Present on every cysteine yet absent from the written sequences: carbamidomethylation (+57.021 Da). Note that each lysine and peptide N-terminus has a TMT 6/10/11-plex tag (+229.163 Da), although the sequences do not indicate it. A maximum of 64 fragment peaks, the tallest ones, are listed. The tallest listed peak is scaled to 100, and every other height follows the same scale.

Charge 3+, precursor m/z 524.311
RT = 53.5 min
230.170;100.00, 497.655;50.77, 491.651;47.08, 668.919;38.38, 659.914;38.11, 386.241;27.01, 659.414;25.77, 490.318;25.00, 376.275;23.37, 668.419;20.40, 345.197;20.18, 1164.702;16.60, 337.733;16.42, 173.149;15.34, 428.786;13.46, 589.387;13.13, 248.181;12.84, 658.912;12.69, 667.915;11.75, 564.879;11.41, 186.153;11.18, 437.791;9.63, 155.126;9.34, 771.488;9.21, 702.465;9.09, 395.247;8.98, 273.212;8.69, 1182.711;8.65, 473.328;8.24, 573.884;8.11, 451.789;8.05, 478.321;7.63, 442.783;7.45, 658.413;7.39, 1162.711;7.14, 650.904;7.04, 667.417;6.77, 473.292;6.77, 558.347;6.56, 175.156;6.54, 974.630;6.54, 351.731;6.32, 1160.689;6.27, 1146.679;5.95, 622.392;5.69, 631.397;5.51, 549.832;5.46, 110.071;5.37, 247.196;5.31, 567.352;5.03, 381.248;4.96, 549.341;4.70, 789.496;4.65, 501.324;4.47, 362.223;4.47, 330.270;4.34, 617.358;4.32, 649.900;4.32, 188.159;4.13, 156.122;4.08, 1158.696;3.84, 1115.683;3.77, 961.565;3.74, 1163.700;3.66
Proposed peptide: DKS[+79.9663]LVNK, confident, 99%
Calculated mass: 1569.9100 Da; Matched intensity: 36%; Cleavages seen: 5 of 6; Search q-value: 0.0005; Protein's organism: Homo sapiens; Observed mass: 1569.911 Da; Stretches of unproven order: S3-L4
Fragment ions: 230.170 -> whole tag, 345.197 -> b(1), 351.731 -> b(2)^2, 376.275 -> y(1), 386.241 -> b(3)-H3PO4^2, 442.783 -> b(4)-H3PO4^2, 473.292 -> y(2)-NH3, 490.318 -> y(2), 491.651 -> parent-H3PO4^3, 549.341 -> b(6)-H3PO4^2, 564.879 -> y(6)-H3PO4^2, 589.387 -> y(3)

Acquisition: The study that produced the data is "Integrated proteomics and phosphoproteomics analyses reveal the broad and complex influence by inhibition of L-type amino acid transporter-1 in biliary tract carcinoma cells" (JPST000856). Origin (species): Homo sapiens. The sample: strain: HuCCT1; material: biliary tract cancer cells; extract: IMAC phosphopeptide enrichment. Digestion enzyme: trypsin. The data come from Q Exactive.